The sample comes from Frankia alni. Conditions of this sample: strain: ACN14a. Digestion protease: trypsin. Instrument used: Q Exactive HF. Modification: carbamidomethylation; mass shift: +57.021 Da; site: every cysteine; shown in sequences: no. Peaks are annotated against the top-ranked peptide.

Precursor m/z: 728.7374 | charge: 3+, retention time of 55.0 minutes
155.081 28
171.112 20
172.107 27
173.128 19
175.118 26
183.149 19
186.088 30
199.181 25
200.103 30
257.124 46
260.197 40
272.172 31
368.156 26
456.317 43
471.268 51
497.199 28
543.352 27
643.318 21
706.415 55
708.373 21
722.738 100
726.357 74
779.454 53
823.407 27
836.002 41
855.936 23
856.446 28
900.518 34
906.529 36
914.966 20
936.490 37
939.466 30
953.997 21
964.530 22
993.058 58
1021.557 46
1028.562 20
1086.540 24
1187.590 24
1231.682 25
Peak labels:
| m/z | ion |
|---|---|
| 260.197 | y2 |
| 456.317 | y4 |
| 543.352 | y5 |
| 706.415 | y6 |
| 906.529 | y8 |
| 1021.557 | y9 |
| 1231.682 | y11 |
| 779.454 | y14^2+ |
| 836.002 | y15^2+ |
| 900.518 | y16^2+ |
| 993.058 | y18^2+ |
| 1028.562 | y19^2+ |
| 200.103 | b2 |
| 257.124 | b3 |
| 368.156 | b4-17 |
| 497.199 | b5-17 |
| 823.407 | b8-17 |
| 936.490 | b9-17 |
| 855.936 | b16-18^2+ |
| 856.446 | b16-17^2+ |
| 953.997 | b18-18^2+ |
| 172.107 | a2 |
| 722.738 | precursor-18^3+ |
| 171.112 | internal IG |
| 186.088 | internal GQ |
Assignment: QAGQEIGRIPIDSIYSPVLK (99%)
Formula: C98H162N26O30
Cleavages seen: 13 of 19
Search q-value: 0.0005
Protein's organism: Frankia alni
Neutral mass: 2183.190 Da
Order taken from the database: G7-I9, P10-I11, S13-I14, P17-V18, L19-K20